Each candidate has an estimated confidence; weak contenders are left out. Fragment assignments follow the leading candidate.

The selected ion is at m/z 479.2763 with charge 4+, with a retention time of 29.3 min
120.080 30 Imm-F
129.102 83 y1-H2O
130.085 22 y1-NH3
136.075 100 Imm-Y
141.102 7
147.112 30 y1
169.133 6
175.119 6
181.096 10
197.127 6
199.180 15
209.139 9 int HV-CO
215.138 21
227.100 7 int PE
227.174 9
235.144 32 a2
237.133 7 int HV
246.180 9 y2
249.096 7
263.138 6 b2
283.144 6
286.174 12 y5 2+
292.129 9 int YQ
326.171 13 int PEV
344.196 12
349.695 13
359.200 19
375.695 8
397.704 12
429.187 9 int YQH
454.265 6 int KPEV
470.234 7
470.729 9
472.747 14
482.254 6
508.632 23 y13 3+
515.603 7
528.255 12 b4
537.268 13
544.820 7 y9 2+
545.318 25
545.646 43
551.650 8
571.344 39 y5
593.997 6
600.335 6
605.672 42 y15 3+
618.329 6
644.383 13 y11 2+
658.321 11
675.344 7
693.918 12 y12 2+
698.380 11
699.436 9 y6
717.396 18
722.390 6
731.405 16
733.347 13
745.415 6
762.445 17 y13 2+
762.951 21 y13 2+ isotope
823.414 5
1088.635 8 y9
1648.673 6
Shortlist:
#1 VYQHVAKFEIKPEVVK [confident]
Modified residues: none
Precursor mass error: -0.7 ppm
Matched intensity: 59%
Bond coverage: 10 of 15
From protein: Vitellogenin-6 (vit-6, P18948)
Residues: 1110-1125
Protein's organism: Caenorhabditis elegans
Observed mass: 1913.076 Da
Stretches of unproven order: A6-K7, F8-I10, P12-V14

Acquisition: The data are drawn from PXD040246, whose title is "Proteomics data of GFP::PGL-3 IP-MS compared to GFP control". organism=Caenorhabditis elegans. The sample: material: embryos; treatment: heat stress (26 °C); extract: GFP-Trap immunoprecipitation. enzyme=trypsin. Fragmentation: HCD; instrument: Orbitrap Exploris 480.